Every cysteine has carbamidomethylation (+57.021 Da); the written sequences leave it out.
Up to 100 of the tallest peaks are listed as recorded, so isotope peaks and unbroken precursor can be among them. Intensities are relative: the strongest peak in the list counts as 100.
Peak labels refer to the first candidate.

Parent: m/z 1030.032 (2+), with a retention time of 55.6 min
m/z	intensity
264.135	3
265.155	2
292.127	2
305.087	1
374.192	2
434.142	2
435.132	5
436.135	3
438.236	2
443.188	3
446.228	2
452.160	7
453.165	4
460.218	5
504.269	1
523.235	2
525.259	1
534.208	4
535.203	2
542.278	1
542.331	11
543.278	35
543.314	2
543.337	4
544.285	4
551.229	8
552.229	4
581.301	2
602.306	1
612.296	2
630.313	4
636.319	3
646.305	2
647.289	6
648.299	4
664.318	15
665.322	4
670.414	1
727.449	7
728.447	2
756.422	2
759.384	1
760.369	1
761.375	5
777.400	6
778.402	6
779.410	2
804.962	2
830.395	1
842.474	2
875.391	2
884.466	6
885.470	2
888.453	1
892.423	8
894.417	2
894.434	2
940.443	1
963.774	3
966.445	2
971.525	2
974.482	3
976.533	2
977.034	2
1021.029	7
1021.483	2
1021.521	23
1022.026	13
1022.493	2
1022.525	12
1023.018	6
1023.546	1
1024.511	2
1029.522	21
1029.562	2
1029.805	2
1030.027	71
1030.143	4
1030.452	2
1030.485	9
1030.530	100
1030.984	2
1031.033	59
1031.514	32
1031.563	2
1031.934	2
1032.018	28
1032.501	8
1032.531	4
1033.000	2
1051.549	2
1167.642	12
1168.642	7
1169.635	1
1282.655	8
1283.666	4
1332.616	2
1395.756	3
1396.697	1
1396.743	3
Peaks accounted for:
y5: 542.331
y6: 670.414
y7: 727.449
y8: 842.474
y9: 971.525
y11: 1167.642
y12: 1282.655
y13: 1395.756
y16²⁺: 884.466
b2: 292.127
b3: 452.160
b4: 551.229
b5: 664.318
b6: 777.400
b7: 892.423
b11: 1332.616
b3-H2O: 434.142
b3-NH3: 435.132
b4-NH3: 534.208
b5-H2O: 646.305
b5-NH3: 647.289
b6-H2O: 759.384
b6-NH3: 760.369
b7-NH3: 875.391
a2: 264.135
a4: 523.235
a5: 636.319
precursor-H2O²⁺: 1021.029
precursor-NH3²⁺: 1021.521
precursor²⁺: 1030.027
b3-NH3 M+1: 436.135
b3 M+1: 453.165
y5 M+1: 543.337
b4 M+1: 552.229
b5 M+1: 665.322
y7 M+1: 728.447
b6 M+1: 778.402
b6 M+2: 779.410
precursor-NH3²⁺ M+1: 1022.026
precursor-NH3²⁺ M+2: 1022.525
precursor-NH3²⁺ M+3: 1023.018
y11 M+1: 1168.642
y12 M+1: 1283.666
Peptide: QYCVILDPVEDGKPQLGK, 99%
Molecular formula: C91H147N23O29S; Theoretical neutral mass: 2058.0456 Da; Intensity explained: 43%; Bonds covered: 11 of 17; Order not fixed by the main ion series: Q1-Y2, P8-V9, P14-K18

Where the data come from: The sample was taken from Adineta vaga. The sample: material: whole animal soluble protein extract. Cleaved with trypsin. For these measurements the instrument was timsTOF Pro.